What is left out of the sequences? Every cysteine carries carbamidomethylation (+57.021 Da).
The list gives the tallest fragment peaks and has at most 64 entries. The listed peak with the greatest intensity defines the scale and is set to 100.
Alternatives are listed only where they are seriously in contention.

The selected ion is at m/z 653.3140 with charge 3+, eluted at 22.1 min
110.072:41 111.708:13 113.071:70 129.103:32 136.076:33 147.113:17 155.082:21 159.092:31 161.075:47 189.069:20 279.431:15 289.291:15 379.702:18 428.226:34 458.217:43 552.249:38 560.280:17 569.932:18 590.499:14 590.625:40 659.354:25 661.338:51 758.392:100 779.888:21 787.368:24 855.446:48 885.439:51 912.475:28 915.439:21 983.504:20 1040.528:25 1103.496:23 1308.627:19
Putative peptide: GMPNHIHMGAGPPPQFNR
Chance of being right: 99%
Mods: none
Calculated mass: 1956.9199 Da
Error: +0.1 ppm
Explained intensity: 65%
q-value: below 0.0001
From protein: Protein CASC3 (CASC3, O15234)
Precursor neutral mass: 1956.920 Da
Fragment annotation: 110.072 imm. H; 155.082 int GP; 161.075 a2+; 189.069 b2+; 379.702 y6++; 428.226 y7++; 552.249 b11++; 590.625 y16+++; 661.338 y5+; 758.392 y6+; 779.888 y14++; 787.368 b7+; 855.446 y7+; 885.439 y16++; 912.475 y8+; 983.504 y9+; 1040.528 y10+; 1103.496 b11+; 1308.627 y12+

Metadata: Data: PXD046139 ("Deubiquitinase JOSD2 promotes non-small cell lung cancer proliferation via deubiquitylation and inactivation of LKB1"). The sample analysed here came from Homo sapiens. Experimental condition: material: cell lysate affinity pull-down. The protease here was trypsin. MS instrument: Q Exactive Plus | fragmentation: HCD.